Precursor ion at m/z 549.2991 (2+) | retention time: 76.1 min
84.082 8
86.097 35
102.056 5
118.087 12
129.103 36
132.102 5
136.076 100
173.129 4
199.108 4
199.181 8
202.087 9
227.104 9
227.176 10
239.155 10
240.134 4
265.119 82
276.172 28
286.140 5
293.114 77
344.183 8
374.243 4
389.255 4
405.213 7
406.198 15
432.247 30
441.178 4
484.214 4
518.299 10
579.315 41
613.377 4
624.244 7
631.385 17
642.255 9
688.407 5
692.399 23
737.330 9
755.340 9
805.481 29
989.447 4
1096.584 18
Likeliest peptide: YELLFKEGV - high, 99%
Calculated monoisotopic mass: 1096.5805 Da; Precursor mass error: +2.9 ppm; Protein match: Small ribosomal subunit protein eS10 (RPS10, P46783)
Peak identities: [(118.087, "y1"), (432.247, "y4"), (579.315, "y5"), (692.399, "y6"), (805.481, "y7"), (293.114, "b2"), (406.198, "b3"), (286.140, "y3-H2O"), (265.119, "a2"), (199.181, "internal-LL-CO"), (227.176, "internal-LL"), (276.172, "internal-FK"), (374.243, "internal-LLF"), (389.255, "internal-LFK"), (405.213, "internal-FKE"), (518.299, "internal-LFKE"), (84.082, "immonium K-NH3"), (86.097, "immonium L/I"), (102.056, "immonium E"), (136.076, "immonium Y")]

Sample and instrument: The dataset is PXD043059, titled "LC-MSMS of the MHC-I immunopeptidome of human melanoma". The sample analysed here came from Homo sapiens. Keep in mind that nobody digested this sample with a protease before measuring it. Instrument for these spectra: orbitrap.